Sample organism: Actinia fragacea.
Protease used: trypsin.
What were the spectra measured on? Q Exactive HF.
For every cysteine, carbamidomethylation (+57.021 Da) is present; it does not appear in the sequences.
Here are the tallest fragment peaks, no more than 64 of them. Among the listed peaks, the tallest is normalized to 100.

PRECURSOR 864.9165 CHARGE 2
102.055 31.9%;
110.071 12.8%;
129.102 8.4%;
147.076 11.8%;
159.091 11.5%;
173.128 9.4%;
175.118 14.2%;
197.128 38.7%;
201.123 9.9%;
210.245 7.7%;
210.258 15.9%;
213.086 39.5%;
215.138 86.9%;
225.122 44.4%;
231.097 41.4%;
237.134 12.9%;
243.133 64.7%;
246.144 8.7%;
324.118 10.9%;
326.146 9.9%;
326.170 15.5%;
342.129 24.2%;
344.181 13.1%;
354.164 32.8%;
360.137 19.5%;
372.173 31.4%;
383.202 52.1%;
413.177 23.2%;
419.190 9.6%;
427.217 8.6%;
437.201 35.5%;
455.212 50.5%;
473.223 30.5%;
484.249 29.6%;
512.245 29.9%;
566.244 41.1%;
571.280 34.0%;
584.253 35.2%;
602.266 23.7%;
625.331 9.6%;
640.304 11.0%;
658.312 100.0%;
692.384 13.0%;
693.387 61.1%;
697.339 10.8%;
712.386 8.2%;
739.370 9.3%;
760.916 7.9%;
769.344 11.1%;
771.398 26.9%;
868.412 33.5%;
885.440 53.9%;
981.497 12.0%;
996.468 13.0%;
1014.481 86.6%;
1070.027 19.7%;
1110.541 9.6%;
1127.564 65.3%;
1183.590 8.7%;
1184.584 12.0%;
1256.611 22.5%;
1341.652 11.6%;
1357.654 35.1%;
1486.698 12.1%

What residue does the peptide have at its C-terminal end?
Glutamine (Q).

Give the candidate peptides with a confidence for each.
ELETEIENISSTHVQ 0.99

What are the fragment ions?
{"102.055": "a1", "110.071": "imm H", "147.076": "y1", "173.128": "IS-CO internal", "201.123": "IS internal", "213.086": "ET-H2O internal", "215.138": "a2", "225.122": "b2-H2O", "231.097": "ET internal", "237.134": "HV internal", "243.133": "b2", "246.144": "y2", "326.146": "STH internal", "342.129": "ETE-H2O internal", "344.181": "a3", "354.164": "b3-H2O", "360.137": "ETE internal", "372.173": "b3", "383.202": "y3", "413.177": "SSTH internal", "455.212": "b4-H2O", "473.223": "b4", "484.249": "y4", "571.280": "y5", "584.253": "b5-H2O", "602.266": "b5", "640.304": "y6-H2O", "658.312": "y6", "697.339": "b6-H2O", "771.398": "y7", "868.412": "y8-NH3", "885.440": "y8", "996.468": "y9-H2O", "1014.481": "y9", "1110.541": "y10-NH3", "1127.564": "y10", "1256.611": "y11", "1357.654": "y12", "1486.698": "y13"}

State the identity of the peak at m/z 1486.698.
The peak at m/z 1486.698 is assigned to y13, which represents the last 13 residues (ETEIENISSTHVQ), charge 1+.

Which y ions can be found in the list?
y1, y2, y3, y4, y5, y6, y7, y8, y9, y10, y11, y12 and y13.